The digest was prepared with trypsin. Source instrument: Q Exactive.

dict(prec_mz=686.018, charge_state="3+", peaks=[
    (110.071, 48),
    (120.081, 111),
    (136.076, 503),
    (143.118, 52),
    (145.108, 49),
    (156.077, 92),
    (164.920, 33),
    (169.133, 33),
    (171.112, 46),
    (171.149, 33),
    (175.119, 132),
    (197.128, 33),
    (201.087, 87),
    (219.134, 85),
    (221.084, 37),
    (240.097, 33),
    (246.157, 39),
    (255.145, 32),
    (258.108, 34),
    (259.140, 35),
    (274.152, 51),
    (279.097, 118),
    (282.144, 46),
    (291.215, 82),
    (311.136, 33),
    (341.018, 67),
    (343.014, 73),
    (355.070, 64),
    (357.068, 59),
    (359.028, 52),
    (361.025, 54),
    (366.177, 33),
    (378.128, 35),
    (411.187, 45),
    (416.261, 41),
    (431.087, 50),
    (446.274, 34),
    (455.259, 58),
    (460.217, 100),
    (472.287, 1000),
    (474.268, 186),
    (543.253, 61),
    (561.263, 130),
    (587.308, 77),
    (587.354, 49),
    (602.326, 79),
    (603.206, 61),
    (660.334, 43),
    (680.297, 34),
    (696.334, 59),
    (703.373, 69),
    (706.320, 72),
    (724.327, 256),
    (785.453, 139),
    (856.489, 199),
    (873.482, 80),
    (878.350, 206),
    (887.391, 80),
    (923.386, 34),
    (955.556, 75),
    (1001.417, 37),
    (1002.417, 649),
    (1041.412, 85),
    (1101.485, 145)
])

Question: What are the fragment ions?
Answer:
y4	472.287
b7	1002.417
imm(Y)	136.076
b5	724.327
y8	856.489
b8	1101.485
y7	785.453
y1	175.119
b4	561.263
internal YD	279.097
b3	460.217
b6	887.391
y9	955.556
b5-H2O	706.320
b4-H2O	543.253
a5	696.334
y4-NH3	455.259
internal VA-CO	143.118
b1	274.152
whole tag	145.108
internal VA	171.112
a1	246.157
y2-NH3	259.140
internal PV-CO	169.133
internal PV	197.128

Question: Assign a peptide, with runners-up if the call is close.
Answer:
- [+144.1021]-EGETYYDVVAVVDPVTR	0.99

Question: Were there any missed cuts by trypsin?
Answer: None present.

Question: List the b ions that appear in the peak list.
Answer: b1, b3, b4, b5, b6, b7 and b8.

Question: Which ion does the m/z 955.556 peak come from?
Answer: The annotation at m/z 955.556 is y9, which stands for the last 9 residues (VAVVDPVTR), charge 1+.